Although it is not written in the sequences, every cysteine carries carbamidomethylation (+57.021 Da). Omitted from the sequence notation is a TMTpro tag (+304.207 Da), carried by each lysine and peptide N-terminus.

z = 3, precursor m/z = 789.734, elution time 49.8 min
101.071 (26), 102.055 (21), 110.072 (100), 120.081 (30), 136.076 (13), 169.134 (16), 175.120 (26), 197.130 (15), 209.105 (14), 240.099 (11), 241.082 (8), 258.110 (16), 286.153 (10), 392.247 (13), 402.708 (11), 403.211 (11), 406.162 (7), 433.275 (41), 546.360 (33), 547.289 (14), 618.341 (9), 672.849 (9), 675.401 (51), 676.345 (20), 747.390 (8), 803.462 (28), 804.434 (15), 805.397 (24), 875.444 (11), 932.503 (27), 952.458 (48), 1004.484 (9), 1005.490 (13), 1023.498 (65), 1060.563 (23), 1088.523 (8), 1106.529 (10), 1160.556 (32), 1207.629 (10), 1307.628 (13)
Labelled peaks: 110.072 = Imm-H, 1023.498 = y8, 675.401 = b3, 952.458 = y7, 433.275 = b1, 546.360 = b2, 1160.556 = y9, 120.081 = Imm-F, 803.462 = b4, 932.503 = b5, 175.120 = y1, 101.071 = Imm-Q, 805.397 = y6, 1060.563 = b6, 102.055 = Imm-E, 676.345 = y5, 258.110 = int. EQ, 209.105 = int. HA, 1005.490 = y8-H2O, 1307.628 = y10, 240.099 = int. EQ-H2O, 286.153 = y2-NH3, 1207.629 = b7, 672.849 = b8++, 1088.523 = b15-NH3++, 406.162 = int. FEE
Suggested sequence: QLEQEQFHAFEEMIQR, probability 99%
Modified residues: only the fixed ones | Calculated mass: 2366.1650 Da | Matched intensity: 81% | Bonds covered: 12 of 15 | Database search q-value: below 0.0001 | Source protein: STAM-binding protein (Stambp, Q9CQ26) | Position in protein: 156-171 | Order taken from the database: E12-Q15

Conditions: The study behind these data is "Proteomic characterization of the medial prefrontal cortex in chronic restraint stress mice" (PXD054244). The sample was prepared from Mus musculus. The sample: material: medial prefrontal cortex. Cleaved with trypsin. These spectra were measured on Orbitrap Fusion Lumos.